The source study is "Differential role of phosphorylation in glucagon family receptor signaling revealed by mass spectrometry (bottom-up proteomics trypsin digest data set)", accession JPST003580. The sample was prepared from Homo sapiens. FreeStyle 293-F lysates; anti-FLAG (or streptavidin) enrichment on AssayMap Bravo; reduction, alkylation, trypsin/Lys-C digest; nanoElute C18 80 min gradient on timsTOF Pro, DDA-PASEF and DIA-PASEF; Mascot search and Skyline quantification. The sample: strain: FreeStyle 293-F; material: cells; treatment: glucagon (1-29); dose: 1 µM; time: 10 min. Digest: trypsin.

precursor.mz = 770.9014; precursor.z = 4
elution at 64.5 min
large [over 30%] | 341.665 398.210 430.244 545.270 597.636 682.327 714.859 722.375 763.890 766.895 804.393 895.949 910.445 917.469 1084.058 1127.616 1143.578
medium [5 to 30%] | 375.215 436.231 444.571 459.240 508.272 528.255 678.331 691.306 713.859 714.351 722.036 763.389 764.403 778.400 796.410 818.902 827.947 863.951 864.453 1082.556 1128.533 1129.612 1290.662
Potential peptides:
- EREEFLIPIYHQVAVQFADLHDTPGR	99%
Modifications: none
Formula: C140H210N38O41
Calculated monoisotopic mass: 3079.5516 Da
Precursor error: +8.1 ppm
Backbone bonds with an ion: 14 of 25
From protein: Acetyl-CoA carboxylase 1 (ACACA, Q13085)
Protein positions: 2170-2195
Organism: Homo sapiens
Precursor neutral mass: 3079.576 Da
Stretches of unproven order: E1-F5, P8-I9, H11-Q12, V15-Q16, F17-A18, T23-R26
Assignments:
- 341.665: y6++
- 398.210: y7++
- 430.244: y4
- 436.231: int(HQVA)
- 459.240: b7++
- 528.255: int(YHQV)
- 545.270: y5
- 597.636: y16+++
- 678.331: y12++
- 682.327: y6
- 691.306: b5
- 713.859: y13++
- 722.036: y19+++
- 722.375: y19+++ isotope
- 763.389: y14++
- 763.890: y14++ isotope
- 778.400: b12++
- 804.393: b6
- 818.902: y15-NH3++
- 827.947: b13++
- 895.949: y16++
- 910.445: y8
- 917.469: b7
- 1082.556: y19++
- 1127.616: b9
- 1128.533: y10
- 1143.578: b19++
- 1290.662: b10